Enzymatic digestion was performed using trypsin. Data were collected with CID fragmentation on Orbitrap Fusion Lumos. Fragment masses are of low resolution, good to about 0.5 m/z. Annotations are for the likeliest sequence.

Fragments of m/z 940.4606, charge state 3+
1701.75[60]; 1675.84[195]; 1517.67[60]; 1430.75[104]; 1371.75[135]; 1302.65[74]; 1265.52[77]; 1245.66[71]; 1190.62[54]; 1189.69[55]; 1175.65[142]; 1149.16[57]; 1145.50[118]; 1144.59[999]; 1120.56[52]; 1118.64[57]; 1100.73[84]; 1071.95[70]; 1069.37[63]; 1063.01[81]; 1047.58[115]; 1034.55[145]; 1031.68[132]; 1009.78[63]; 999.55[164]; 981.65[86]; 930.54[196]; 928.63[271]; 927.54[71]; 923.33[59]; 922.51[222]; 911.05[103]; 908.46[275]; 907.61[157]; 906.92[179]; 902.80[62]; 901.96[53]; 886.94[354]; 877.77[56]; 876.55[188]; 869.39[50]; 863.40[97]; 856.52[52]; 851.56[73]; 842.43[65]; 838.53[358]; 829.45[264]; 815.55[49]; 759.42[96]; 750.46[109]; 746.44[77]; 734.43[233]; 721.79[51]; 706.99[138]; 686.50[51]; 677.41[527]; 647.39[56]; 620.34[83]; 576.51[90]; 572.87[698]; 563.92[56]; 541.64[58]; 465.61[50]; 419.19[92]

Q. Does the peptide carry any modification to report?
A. Yes. Modification(s): a TMT 6/10/11-plex tag on the N-terminus.

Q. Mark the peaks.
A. y12 1144.59; y12^2+ 572.87; y7 or b5 677.41; b17^2+ 838.53; b18^2+ 886.94; b17-H2O^2+ 829.45; y8 734.43; b8 930.54; b17 1675.84; b21-H2O^2+ 1034.55; b11 1175.65; b14-H2O^2+ 706.99; b9 1031.68; y12 M+1 1145.50; y11 1047.58; b15-H2O^2+ 750.46; b14 1430.75; y9 863.40; b15^2+ 759.42; y3 419.19; b4 576.51; b23^2+ 1100.73; y6 620.34; b22-H2O^2+ or y24-H2O^2+ 1063.01; a6 746.44; y14 1302.65; y19^2+ 851.56; y13 1245.66; y19-H2O^2+ 842.43; y19 1701.75; b15 1517.67; b10 1118.64; y15-H2O^2+ 686.50

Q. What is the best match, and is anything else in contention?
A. [TMT6plex]-SSTATPGVTSGPSASGTPPSEGGGGSFPR (99%)

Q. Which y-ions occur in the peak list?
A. y3, y6, y8, y9, y11, y12, y13, y14 and y19.

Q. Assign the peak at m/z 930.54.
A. The peak at m/z 930.54 is assigned to b8, which represents the first 8 residues (SSTATPGV), charge 1+.

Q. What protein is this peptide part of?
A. Ral guanine nucleotide dissociation stimulator-like 2 (RGL2, O15211), residues 736 to 764.